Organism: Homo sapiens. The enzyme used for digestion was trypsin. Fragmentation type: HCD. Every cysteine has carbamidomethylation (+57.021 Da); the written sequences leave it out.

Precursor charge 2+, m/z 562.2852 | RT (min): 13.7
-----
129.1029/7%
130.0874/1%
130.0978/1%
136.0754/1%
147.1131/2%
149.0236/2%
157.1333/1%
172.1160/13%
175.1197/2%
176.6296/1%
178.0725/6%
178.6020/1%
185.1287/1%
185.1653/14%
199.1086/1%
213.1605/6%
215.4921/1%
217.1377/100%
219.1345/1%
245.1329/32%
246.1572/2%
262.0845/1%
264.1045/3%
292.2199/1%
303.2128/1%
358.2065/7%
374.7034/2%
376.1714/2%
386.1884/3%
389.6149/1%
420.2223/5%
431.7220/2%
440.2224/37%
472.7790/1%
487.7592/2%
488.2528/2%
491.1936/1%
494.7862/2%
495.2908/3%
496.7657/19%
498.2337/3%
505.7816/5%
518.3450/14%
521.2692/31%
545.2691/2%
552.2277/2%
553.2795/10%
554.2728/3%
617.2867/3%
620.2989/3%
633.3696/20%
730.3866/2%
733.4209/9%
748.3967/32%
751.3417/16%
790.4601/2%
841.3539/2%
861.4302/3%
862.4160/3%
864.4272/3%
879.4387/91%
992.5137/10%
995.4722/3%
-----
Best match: MIMDDSKRK
Posterior probability: 99%
Modifications: none | Explained intensity: 70% | Bonds covered: 7 of 8 | From protein: Neuropilin-1 (NRP1, O14786) | Residues: 528-536 | Taxon: Homo sapiens | Order not fixed by the main ion series: S6-K7
Explained peaks: {"217.14": "a2", "879.44": "y7", "440.22": "y7++", "748.40": "y6", "245.13": "b2", "633.37": "y5", "496.77": "y8++", "518.35": "y4", "553.28": "prec-H2O++", "992.51": "y8", "129.10": "y1-H2O", "861.43": "y7-H2O", "862.42": "y7-NH3", "147.11": "y1", "376.17": "b3", "730.39": "y6-H2O", "374.70": "y6++", "487.76": "y8-H2O++", "488.25": "y8-NH3++", "130.09": "y1-NH3", "491.19": "b4", "303.21": "y2"}